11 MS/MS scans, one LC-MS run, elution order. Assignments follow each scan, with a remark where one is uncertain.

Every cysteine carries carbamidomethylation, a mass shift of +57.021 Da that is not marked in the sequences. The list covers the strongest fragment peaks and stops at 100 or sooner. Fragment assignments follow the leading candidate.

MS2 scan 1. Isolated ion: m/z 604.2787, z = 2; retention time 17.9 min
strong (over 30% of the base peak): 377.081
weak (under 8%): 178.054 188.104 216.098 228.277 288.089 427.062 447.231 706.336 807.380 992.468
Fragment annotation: {"a2+": 188.104, "b2+": 216.098, "y4+": 447.231, "y6+": 706.336, "y7+": 807.380, "y9+": 992.468}
Putative peptide: NTGQTCVSANR
Confidence: good

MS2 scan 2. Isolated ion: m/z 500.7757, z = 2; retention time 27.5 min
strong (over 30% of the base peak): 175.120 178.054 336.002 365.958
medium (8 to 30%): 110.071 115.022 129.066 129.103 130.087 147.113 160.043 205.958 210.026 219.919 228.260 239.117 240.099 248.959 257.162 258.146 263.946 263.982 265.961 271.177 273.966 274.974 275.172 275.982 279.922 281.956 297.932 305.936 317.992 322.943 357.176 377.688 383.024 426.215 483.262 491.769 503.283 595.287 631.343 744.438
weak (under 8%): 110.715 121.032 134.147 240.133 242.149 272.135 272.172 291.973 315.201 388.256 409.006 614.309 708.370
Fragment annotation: {"y1-H2O+": 129.103, "y1-NH3+": 130.087, "y1+": 147.113, "b2-H2O+": 239.117, "b2-NH3+": 240.099, "y2-H2O+": 257.162, "y2-NH3+": 258.146, "y2+": 275.172, "y3+": 388.256, "prec-H2O++": 491.769, "y4+": 503.283, "b5-H2O+": 595.287, "y5+": 631.343, "b6-H2O+": 708.370}
Putative peptide: QQIQDIQK
Confidence: firm

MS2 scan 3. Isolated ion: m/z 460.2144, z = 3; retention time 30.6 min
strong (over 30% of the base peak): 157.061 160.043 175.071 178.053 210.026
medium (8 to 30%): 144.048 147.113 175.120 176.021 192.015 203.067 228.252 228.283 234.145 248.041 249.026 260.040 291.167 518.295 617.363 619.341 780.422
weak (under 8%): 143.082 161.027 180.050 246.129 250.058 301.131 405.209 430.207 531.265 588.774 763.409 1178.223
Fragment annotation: {"y1+": 147.113, "a2+": 175.071, "b2+": 203.067, "y2+": 234.145, "y3+": 291.167, "y4+": 405.209, "y5+": 518.295, "y6+": 617.363, "y7-NH3+": 763.409, "y7+": 780.422}
Putative peptide: SDDGSHYVLNGSK
Confidence: firm

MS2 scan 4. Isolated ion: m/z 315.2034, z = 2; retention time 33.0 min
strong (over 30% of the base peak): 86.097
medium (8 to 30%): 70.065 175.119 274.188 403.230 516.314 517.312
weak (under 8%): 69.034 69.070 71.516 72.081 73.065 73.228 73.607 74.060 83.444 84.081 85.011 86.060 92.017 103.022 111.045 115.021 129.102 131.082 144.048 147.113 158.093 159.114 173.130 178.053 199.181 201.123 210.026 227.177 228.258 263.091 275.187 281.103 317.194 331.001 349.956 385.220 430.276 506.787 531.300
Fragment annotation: {"imm(K-NH3)": 84.081, "imm(L/I)": 86.097, "y1-H2O+": 129.102, "y1+": 147.113, "a2+": 199.181, "b2+": 227.177, "y5+": 403.230, "y6+": 516.314}
Putative peptide: IIAAGGK
Confidence: fair

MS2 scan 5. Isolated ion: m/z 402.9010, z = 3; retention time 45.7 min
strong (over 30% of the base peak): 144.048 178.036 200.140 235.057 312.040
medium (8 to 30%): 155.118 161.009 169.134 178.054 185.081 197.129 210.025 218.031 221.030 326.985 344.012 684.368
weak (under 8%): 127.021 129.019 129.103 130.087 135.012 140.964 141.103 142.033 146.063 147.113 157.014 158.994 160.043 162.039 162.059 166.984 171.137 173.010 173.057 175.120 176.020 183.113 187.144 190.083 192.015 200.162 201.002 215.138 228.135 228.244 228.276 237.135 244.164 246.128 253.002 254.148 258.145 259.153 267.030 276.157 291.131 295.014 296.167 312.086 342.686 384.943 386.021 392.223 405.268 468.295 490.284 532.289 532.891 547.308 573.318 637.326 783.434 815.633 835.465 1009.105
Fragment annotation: {"y1-H2O+": 129.103, "y1-NH3+": 130.087, "y1+": 147.113, "a2+": 200.140, "b2+": 228.135, "y2-H2O+": 258.145, "y2+": 276.157, "y6++": 342.686, "y7++": 392.223, "y9++": 490.284, "y5+": 547.308, "y6+": 684.368, "y7+": 783.434}
Putative peptide: NIPVVHSAIEK
Confidence: good

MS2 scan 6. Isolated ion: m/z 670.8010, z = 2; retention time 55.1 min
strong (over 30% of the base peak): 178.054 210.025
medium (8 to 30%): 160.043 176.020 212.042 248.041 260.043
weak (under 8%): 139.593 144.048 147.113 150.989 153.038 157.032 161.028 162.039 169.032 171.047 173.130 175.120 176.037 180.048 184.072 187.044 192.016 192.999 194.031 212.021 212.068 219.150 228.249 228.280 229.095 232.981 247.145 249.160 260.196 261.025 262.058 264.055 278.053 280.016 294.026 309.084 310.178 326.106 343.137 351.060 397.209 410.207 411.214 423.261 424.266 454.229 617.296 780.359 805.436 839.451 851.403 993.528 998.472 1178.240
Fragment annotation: {"y1+": 147.113, "b2-NH3+": 212.068, "b2+": 229.095, "y2+": 310.178, "b3-NH3+": 326.106, "b3+": 343.137, "y3+": 397.209, "y4+": 454.229, "y5+": 617.296, "y6+": 780.359, "y7+": 851.403, "y8+": 998.472}
Putative peptide: NNNFAYYGSYK
Confidence: good

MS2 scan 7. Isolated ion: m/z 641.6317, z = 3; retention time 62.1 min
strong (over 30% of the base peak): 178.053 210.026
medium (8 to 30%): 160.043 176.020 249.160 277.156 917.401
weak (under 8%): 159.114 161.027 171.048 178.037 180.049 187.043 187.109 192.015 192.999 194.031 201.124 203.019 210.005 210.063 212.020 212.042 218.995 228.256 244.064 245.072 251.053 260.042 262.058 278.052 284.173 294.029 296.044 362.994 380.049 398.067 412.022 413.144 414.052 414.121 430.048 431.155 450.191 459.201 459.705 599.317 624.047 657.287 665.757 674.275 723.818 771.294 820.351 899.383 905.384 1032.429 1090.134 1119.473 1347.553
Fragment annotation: {"a2+": 249.160, "b2+": 277.156, "y2+": 284.173, "y7-H2O++": 450.191, "y7++": 459.201, "y5+": 657.287, "y12-NH3++": 665.757, "y12++": 674.275, "y13++": 723.818, "int(PYDEEH)": 771.294, "y6+": 820.351, "y7-H2O+": 899.383, "y7+": 917.401, "y8+": 1032.429, "y9+": 1119.473, "y12+": 1347.553}
Putative peptide: IYLSVGGNSDPYDEEHK
Confidence: firm

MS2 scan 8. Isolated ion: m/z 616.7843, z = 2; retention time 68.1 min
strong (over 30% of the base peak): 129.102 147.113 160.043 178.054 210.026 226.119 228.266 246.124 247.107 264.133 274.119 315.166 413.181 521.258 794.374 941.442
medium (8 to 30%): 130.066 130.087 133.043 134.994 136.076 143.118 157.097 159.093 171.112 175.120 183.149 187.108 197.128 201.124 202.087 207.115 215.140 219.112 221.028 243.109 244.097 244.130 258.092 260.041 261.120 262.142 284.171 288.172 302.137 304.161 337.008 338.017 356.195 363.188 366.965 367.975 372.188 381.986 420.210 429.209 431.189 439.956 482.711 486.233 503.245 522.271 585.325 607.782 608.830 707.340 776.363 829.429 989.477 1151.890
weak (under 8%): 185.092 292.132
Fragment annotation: {"y1-H2O+": 129.102, "y1-NH3+": 130.087, "imm(Y)": 136.076, "y1+": 147.113, "imm(W)": 159.093, "y2-H2O+": 244.130, "y2+": 262.142, "a2+": 264.133, "b2-H2O+": 274.119, "b2+": 292.132, "y3+": 363.188, "y4+": 420.210, "y5-H2O+": 503.245, "y5+": 521.258, "prec-H2O++": 607.782, "y6+": 707.340, "y7-H2O+": 776.363, "y7+": 794.374, "y8+": 941.442}
Putative peptide: QYFSWTGTDK
Confidence: firm

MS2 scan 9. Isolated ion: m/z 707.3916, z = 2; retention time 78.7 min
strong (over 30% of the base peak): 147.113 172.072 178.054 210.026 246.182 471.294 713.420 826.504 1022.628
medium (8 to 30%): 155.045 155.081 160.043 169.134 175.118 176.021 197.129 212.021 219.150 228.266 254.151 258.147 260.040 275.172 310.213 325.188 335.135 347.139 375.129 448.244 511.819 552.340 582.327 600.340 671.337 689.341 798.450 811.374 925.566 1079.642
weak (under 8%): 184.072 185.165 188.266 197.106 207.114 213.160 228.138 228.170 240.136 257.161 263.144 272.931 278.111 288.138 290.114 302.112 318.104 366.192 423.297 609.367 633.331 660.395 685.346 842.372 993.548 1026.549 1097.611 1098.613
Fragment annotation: {"y1+": 147.113, "b2-NH3+": 155.045, "int(GP)": 155.081, "int(PV-CO)": 169.134, "b2+": 172.072, "int(VL-CO)": 185.165, "int(PV)": 197.129, "int(VL)": 213.160, "int(GPV)": 254.151, "y2-H2O+": 257.161, "y2-NH3+": 258.147, "y2+": 275.172, "int(PVL)": 310.213, "b3-NH3+": 318.104, "int(PVQ)": 325.188, "b3+": 335.135, "b4-NH3+": 375.129, "int(PVLL)": 423.297, "y4+": 471.294, "y9++": 511.819, "int(PVLLE)": 552.340, "y5-H2O+": 582.327, "y5+": 600.340, "y6+": 713.420, "y7+": 826.504, "y8+": 925.566, "y9+": 1022.628, "y10+": 1079.642}
Putative peptide: GNYGPVLLEPVQK
Confidence: firm

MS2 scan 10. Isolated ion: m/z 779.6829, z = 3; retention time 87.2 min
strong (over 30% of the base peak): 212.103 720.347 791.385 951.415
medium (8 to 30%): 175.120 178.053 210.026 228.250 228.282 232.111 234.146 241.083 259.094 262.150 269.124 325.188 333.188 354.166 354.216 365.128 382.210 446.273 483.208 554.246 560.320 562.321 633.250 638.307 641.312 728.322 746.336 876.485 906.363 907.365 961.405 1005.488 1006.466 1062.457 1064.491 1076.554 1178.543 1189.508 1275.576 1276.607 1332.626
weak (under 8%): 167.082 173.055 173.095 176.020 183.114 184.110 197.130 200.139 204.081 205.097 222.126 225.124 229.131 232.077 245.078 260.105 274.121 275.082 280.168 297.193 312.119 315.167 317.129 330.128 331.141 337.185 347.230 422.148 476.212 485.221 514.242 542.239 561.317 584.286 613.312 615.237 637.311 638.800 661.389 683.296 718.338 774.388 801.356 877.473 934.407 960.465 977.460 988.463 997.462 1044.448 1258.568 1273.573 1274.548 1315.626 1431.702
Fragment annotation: {"y1+": 175.120, "int(PN-CO)": 184.110, "int(CA-CO)": 204.081, "b2+": 205.097, "int(PN)": 212.103, "int(CA)": 232.077, "int(CV-CO)": 232.111, "int(CV)": 260.105, "y2+": 262.150, "int(GPN)": 269.124, "int(IC)": 274.121, "int(CN)": 275.082, "int(CVG)": 317.129, "int(PNI)": 325.188, "y3+": 333.188, "b3+": 365.128, "int(GPNI)": 382.210, "b4+": 422.148, "y4+": 446.273, "y8++": 476.212, "int(PNIC)": 485.221, "y5+": 560.320, "int(PGGICV)": 584.286, "b7-H2O+": 615.237, "b7+": 633.250, "y11++": 638.307, "a8+": 718.338, "y6+": 720.347, "b8-H2O+": 728.322, "b8+": 746.336, "y7+": 791.385, "b9+": 906.363, "b9+ M+1": 907.365, "y8+": 951.415, "b11-H2O+": 1044.448, "b11+": 1062.457, "y9+": 1064.491, "y10+": 1178.543, "y11-NH3+": 1258.568, "y11+": 1275.576, "y12+": 1332.626, "y13+": 1431.702}
Putative peptide: FGCGPGGICVGPNICACNLASR
Confidence: firm

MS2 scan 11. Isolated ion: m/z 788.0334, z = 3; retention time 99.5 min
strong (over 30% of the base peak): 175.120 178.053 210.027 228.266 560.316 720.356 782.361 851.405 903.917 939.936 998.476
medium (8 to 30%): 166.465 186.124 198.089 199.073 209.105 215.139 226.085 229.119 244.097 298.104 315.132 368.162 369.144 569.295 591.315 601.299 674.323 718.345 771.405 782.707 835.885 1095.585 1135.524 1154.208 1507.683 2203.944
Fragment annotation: {"y1+": 175.120, "b2-H2O+": 226.085, "b2+": 244.097, "b3-NH3+": 298.104, "b3+": 315.132, "b4-H2O+": 368.162, "b4-NH3+": 369.144, "y5+": 591.315, "y6+": 720.356, "prec-NH3+++": 782.361, "y7+": 851.405, "y14++": 903.917, "y8+": 998.476, "y9+": 1135.524}
Putative peptide: QDAAVAHYIEEHFMESLSER
Confidence: good

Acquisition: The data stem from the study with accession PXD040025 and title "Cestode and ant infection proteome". Taxonomy: Temnothorax nylanderi. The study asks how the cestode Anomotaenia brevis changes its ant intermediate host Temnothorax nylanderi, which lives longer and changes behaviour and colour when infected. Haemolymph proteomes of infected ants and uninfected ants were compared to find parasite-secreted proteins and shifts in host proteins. Peptides were produced with trypsin as the protease. Fragment spectra were generated by HCD and measured on Q Exactive HF.